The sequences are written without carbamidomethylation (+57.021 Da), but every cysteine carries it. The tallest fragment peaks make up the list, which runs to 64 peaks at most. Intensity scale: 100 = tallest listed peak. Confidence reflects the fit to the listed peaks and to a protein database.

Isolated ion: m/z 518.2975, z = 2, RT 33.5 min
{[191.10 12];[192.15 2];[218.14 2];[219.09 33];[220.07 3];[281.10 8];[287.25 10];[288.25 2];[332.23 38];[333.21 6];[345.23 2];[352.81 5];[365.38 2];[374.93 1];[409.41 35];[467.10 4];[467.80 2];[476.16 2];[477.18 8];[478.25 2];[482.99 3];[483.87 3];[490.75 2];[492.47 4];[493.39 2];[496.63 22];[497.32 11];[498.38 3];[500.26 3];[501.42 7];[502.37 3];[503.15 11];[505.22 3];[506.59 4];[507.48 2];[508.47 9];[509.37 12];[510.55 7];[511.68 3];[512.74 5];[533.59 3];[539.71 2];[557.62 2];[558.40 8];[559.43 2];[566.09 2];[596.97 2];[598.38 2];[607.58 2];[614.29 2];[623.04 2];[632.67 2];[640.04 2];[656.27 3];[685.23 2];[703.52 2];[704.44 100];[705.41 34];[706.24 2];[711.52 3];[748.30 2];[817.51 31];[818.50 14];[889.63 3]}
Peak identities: 704.44 (y6), 352.81 (y6^2), 817.51 (y7 +L), 409.41 (y7^2), 482.99 (y8^2 +F), 219.09 (b2 +AF), 332.23 (b3 +L), 558.40 (b5 +PE), 818.50 (b7 +IF), 889.63 (b8 +A), 191.10 (a2), 509.37 (prec-18^2), 559.43 (b5 iso1), 705.41 (y6 iso1)
Top hit: AFLPEIFAK
Certainty: 0.99
Other possibilities: none in contention
Modified residues: none
Elemental formula: C52H78N10O12
Calculated monoisotopic mass: 1034.5801 Da
Explained intensity: 63%
Backbone bonds with an ion: 6 of 8
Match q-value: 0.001
Precursor neutral mass: 1034.580 Da

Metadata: The origin of the sample is Eubacterium limosum. Anaerobic cultures harvested at OD600 0.45; cryogrinding, RIPA and urea/thiourea lysis, TCA precipitation, trypsin digestion; 2D LC (high-pH C18, 8 fractions, then low-pH C18) on Orbitrap Fusion with CID/ETD ion-trap MS2. The sample: strain: ATCC 8486; material: cells; medium: defined medium with 50 mM proline betaine; treatment: growth substrate proline betaine. The protein sample was treated with trypsin for digestion. The mass spectrometer was Orbitrap Fusion. Fragments were measured at unit resolution, so match them within 0.5 m/z.